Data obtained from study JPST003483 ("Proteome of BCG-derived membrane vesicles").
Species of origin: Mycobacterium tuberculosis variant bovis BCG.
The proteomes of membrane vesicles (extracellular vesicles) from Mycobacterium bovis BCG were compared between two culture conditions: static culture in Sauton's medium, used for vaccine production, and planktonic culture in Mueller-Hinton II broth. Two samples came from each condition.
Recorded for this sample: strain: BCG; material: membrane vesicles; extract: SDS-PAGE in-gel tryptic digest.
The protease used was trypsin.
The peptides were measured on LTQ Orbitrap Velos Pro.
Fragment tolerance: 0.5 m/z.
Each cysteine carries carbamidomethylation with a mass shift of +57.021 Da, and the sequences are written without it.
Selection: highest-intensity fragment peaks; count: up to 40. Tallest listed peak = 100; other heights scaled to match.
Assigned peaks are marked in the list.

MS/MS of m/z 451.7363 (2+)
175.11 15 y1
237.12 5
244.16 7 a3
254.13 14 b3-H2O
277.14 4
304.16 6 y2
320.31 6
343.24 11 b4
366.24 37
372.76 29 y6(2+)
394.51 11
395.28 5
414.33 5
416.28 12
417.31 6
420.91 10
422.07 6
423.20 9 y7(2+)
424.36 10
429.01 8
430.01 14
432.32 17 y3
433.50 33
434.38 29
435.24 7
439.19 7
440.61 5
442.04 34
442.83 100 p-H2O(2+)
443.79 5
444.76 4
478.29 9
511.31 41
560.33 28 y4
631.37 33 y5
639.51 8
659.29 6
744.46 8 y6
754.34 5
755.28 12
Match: GTLAQQER
How sure: very strong
Modified residues: none
Source protein: Acyl-CoA dehydrogenase (fadE21, A0A045JGW2)
Location: 120-127
Neutral mass: 901.458 Da
Residues the ladder does not order: none